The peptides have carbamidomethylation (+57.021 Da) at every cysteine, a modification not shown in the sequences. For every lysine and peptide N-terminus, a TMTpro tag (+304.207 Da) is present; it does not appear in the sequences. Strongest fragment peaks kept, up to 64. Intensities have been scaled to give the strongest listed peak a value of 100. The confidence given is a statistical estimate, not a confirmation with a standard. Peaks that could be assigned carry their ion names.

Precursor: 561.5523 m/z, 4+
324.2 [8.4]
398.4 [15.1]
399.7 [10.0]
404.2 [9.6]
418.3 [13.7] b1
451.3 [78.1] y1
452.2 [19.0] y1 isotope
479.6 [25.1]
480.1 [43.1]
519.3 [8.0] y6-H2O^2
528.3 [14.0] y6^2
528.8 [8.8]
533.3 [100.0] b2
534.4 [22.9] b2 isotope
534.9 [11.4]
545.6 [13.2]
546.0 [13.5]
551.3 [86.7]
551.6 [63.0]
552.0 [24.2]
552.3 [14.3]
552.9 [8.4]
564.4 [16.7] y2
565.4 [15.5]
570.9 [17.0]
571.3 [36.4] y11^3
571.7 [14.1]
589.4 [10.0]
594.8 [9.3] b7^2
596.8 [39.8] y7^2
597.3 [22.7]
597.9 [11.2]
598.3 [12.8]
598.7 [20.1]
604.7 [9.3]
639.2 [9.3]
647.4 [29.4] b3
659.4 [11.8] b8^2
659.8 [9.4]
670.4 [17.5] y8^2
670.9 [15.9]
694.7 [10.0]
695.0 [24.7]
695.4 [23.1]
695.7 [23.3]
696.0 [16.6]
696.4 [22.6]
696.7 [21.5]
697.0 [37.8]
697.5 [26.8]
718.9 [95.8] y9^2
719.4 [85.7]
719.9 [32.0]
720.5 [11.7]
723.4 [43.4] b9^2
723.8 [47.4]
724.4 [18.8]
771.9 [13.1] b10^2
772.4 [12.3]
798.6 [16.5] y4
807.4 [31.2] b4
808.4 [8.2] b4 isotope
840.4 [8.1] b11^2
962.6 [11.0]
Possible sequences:
1. LDNCPFHEQPHLK (secure, 99%)
Molecular formula: C88[13C]14H157N23[15N]4O27S | Calculated mass: 2242.1814 Da | Error: -0.6 ppm | Share of listed intensity explained: 40% | Cleavages seen: 12 of 12 | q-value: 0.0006 | Measured neutral mass: 2242.180 Da | Cleavage: one end was not made by the enzyme

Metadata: Derived from Macaca mulatta. Sample details: run type: fraction series; material: seminal fluid; mixed conditions: pre-THC, moderate THC, heavy THC and post-discontinuation samples plus pooled reference. Cleaved with trypsin. Note that the instrument was Orbitrap Fusion. The fragment scans are low resolution (about ±0.5 m/z).